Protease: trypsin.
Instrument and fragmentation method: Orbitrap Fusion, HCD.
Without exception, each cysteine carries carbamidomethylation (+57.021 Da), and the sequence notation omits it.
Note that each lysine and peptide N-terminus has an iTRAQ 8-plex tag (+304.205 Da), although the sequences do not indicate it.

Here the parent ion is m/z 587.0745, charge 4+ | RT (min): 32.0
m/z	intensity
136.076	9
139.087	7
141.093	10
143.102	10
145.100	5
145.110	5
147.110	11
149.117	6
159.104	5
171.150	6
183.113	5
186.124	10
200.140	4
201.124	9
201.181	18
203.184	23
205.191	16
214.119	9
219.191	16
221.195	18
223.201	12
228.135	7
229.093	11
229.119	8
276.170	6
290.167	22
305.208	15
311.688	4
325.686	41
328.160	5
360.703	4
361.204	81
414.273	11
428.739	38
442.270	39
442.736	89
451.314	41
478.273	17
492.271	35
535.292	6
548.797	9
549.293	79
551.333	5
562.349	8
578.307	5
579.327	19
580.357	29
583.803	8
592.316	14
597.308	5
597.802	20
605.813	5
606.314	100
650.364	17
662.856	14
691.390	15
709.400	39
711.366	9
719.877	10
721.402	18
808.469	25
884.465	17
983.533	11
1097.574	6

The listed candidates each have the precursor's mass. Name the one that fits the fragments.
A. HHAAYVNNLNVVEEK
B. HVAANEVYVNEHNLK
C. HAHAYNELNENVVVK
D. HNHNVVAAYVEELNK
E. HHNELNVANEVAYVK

Option A, HHAAYVNNLNVVEEK. The b and y ions that match come to 20 for A, 3 for B, 8 for C, 2 for D and 4 for E.

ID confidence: secure
Fragment annotation:
451.314: y1
580.357: y2
709.400: y3
808.469: y4
442.270: b1
579.327: b2
290.167: b2++
650.364: b3
325.686: b3++
721.402: b4
361.204: b4++
884.465: b5
442.736: b5++
983.533: b6
492.271: b6++
1097.574: b7
549.293: b7++
606.314: b8++
662.856: b9++
719.877: b10++
562.349: y2-H2O
691.390: y3-H2O
597.308: b8-H2O++
597.802: b8-NH3++
711.366: b10-NH3++
414.273: a1
551.333: a2
186.124: int(VN-CO)
200.140: int(NL-CO)
201.124: int(VE-CO)
214.119: int(VN)
228.135: int(NL)
229.093: int(NN)
229.119: int(VE)
328.160: int(VNN)
136.076: Imm-Y